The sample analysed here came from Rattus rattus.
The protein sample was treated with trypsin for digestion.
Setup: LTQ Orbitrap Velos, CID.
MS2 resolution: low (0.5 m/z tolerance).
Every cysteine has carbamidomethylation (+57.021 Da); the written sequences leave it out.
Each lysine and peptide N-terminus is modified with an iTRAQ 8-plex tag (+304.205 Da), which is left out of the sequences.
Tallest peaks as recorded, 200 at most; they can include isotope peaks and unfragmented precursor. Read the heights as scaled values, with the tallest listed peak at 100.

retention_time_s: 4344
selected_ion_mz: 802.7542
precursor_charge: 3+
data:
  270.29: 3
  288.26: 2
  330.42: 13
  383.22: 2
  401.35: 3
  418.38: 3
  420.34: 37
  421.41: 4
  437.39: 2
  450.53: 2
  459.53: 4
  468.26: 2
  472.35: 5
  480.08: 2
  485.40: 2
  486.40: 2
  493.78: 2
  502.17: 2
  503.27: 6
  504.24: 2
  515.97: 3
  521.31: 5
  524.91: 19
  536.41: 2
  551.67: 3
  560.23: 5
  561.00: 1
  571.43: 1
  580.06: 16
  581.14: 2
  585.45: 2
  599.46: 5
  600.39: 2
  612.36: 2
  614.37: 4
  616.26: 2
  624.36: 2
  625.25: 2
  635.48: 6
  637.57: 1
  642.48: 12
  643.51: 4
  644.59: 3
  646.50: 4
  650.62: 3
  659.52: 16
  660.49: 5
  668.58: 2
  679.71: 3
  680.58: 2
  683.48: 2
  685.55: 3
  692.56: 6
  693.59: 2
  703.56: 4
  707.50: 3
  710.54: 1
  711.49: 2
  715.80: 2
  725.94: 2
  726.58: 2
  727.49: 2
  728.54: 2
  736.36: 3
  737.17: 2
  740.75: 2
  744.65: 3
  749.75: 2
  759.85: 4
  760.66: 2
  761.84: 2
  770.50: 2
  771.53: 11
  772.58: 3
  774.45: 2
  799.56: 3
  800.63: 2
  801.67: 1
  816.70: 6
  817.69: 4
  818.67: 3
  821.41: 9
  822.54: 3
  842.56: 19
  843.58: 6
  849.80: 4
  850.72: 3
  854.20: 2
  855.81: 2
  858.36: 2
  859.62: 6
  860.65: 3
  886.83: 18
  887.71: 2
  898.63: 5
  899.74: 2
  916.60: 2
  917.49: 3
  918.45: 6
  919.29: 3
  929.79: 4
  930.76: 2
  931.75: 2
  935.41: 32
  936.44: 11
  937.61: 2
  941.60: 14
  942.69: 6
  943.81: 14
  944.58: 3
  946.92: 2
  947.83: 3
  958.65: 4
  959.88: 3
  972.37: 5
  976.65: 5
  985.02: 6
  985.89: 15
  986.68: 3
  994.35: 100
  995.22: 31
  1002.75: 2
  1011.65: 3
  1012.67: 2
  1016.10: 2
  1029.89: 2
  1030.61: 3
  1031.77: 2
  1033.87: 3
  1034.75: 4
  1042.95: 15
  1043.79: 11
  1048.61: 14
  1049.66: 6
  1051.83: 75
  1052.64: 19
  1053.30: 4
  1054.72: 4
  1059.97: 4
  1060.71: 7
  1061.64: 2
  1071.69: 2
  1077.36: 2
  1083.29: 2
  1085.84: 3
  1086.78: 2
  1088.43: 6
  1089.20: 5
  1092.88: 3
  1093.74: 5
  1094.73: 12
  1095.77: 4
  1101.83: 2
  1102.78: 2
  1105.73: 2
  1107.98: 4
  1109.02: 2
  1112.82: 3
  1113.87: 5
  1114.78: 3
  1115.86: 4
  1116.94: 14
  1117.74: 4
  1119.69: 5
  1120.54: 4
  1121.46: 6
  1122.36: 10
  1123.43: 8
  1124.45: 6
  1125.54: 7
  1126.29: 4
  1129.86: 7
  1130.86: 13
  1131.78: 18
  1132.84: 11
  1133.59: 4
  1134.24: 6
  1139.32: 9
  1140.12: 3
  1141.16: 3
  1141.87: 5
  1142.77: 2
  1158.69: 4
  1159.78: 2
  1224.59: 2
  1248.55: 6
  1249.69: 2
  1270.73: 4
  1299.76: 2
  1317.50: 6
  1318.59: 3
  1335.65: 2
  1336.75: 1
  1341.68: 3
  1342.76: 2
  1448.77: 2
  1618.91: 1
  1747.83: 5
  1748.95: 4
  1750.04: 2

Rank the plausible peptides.
DTNGENIAESLVAEGLASRR (confidence 99%)

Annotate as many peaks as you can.
m/z 330.42: y6^2
m/z 418.38: y3
m/z 420.34: b1
m/z 421.41: b1 iso1
m/z 521.31: b2
m/z 524.91: b7^2
m/z 580.06: y11^2
m/z 642.48: y6-17
m/z 643.51: y6-17 iso1
m/z 659.52: y6
m/z 660.49: y6 iso1
m/z 692.56: b4
m/z 693.59: b4 iso1
m/z 771.53: y7-17
m/z 772.58: y7-17 iso1
m/z 821.41: b5
m/z 822.54: b5 iso1
m/z 842.56: y8-17
m/z 843.58: y8-17 iso1
m/z 859.62: y8
m/z 860.65: y8 iso1
m/z 886.83: y17^2
m/z 935.41: b6
m/z 936.44: b6 iso1
m/z 941.60: y9-17
m/z 942.69: y9-17 iso1
m/z 943.81: y18^2
m/z 958.65: y9
m/z 985.89: y19-17^2 or b17-18^2
m/z 994.35: y19^2
m/z 1048.61: b7
m/z 1049.66: b7 iso1
m/z 1116.94: b19^2
m/z 1119.69: b8
m/z 1120.54: b8 iso1
m/z 1158.69: y11
m/z 1159.78: y11 iso1
m/z 1335.65: b10
m/z 1336.75: b10 iso1